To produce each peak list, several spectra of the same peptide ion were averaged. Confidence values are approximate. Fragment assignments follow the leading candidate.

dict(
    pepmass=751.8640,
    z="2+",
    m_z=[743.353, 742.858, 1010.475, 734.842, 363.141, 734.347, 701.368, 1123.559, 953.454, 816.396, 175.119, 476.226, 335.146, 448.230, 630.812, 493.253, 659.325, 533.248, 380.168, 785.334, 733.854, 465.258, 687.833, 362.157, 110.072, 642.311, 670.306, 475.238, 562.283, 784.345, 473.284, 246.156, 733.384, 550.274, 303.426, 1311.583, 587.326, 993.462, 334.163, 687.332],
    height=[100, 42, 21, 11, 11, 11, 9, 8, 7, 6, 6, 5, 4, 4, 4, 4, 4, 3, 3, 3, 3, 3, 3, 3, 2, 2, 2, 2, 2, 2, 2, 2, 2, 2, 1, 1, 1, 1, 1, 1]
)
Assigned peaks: 175.119 y1; 246.156 y2; 473.284 y5; 587.326 y6; 701.368 y7; 816.396 y8; 953.454 y9; 1010.475 y10; 1123.559 y11; 562.283 y11^2; 630.812 y12^2; 659.325 y13^2; 687.833 y14^2; 380.168 b4; 493.253 b5; 550.274 b6; 687.332 b7; 362.157 b4-H2O; 363.141 b4-NH3; 475.238 b5-H2O; 476.226 b5-NH3; 533.248 b6-NH3; 670.306 b7-NH3; 784.345 b8-H2O; 785.334 b8-NH3; 1311.583 b14-NH3; 465.258 a5; 742.858 precursor-H2O^2; 743.353 precursor-NH3^2; 110.072 immonium H
Call: QGGHLGHDNNGGIAR
Confidence: secure
Mods: none; Molecular formula: C60H95N25O21; Monoisotopic mass: 1501.7134 Da; Share of listed intensity explained: 87%; Taxon: Escherichia coli

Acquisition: Sample source (organism): Escherichia coli. Frag. method: HCD.